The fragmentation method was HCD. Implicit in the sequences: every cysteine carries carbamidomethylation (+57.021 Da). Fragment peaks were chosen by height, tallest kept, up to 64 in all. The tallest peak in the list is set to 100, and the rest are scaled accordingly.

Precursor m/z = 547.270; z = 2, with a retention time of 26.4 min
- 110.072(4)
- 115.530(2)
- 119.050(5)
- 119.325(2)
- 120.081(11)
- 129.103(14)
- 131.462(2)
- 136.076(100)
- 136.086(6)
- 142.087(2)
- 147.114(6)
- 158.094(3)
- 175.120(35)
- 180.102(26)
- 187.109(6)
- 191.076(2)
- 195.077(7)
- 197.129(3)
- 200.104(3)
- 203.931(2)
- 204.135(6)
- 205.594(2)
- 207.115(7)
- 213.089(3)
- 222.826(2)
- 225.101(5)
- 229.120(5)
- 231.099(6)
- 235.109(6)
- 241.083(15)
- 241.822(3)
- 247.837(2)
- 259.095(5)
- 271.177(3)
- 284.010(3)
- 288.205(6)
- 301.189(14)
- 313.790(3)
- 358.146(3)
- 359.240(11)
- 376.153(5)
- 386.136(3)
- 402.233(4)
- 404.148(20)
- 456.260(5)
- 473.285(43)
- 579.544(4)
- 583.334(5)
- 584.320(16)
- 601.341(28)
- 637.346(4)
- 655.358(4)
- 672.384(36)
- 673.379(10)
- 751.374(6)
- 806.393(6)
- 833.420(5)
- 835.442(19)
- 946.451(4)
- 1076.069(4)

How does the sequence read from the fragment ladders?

Neutral mass 1092.525 Da (precursor m/z 547.270, 2+).

Take water plus a proton (19.018) as the start and read the y series from the C-terminus:
y1 175.120: +156.102 = R
y2 288.205: +113.085 = L/I
y3 359.240: +71.035 = A
y4 473.285: +114.045 = N
y5 601.341: +128.056 = Q
y6 672.384: +71.043 = A
y7 835.442: +163.058 = Y
Final y -> MH+: 258.09 = a gap consistent with E + E

Result: [258.09 Da]YAQNALR, incomplete where a mass is shown. L stands for leucine or isoleucine, which have the same mass.

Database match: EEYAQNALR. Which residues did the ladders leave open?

- EE: calculated 258.085, observed 258.09
The peptide's calculated mass is 1092.520 Da.

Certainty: high, 99%
Labelled peaks:
Imm-Y	136.076
y1-NH3	158.094
y1	175.120
int(AQ)	200.104
int(YA-CO)	207.115
a2	231.099
int(YA)	235.109
b2-H2O	241.083
b2	259.095
y2-NH3	271.177
y2	288.205
y3	359.240
b3-H2O	404.148
y4-NH3	456.260
y4	473.285
y5-NH3	584.320
y5	601.341
y6-NH3	655.358
y6	672.384
y7	835.442